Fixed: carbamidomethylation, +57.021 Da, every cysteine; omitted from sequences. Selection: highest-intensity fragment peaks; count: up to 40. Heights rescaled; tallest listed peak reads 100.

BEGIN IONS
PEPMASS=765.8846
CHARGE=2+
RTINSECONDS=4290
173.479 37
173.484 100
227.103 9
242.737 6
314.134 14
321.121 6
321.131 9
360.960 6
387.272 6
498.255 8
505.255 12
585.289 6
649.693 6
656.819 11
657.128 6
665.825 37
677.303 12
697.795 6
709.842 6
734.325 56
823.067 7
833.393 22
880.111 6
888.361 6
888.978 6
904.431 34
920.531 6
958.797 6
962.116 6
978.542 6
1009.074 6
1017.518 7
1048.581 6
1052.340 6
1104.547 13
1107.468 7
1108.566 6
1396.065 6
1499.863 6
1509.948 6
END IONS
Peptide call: ISPESLAVGGDAVCR
Match confidence: 99%
Molecular formula: C63H107N19O23S; Mass error: +2.5 ppm; Backbone bonds with an ion: 8 of 14; From protein: C-terminal processing peptidase (CHLRE_10g420550v5, A0A2K3D954); Residues: 477-491; Organism: Chlamydomonas reinhardtii; Precursor neutral mass: 1529.755 Da; Order not shown by the fragments: I1-S2, P3-E4, G10-D11, A12-R15
Labelled peaks:
- 314.13: internal-SPE
- 498.26: internal-PESLA
- 505.26: y4
- 656.82: y13-H2O 2+
- 665.83: y13 2+
- 677.30: y6
- 734.33: y7
- 833.39: y8
- 904.43: y9
- 1017.52: y10
- 1104.55: y11

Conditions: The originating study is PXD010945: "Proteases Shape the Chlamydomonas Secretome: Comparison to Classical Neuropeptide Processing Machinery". Organism: Chlamydomonas reinhardtii. Sample conditions: material: soluble secretome of mating gametes; extract: SDS-PAGE gel slice, tryptic digest. The digesting enzyme was trypsin. The fragmentation method was HCD, and the measurements were made on Orbitrap Fusion.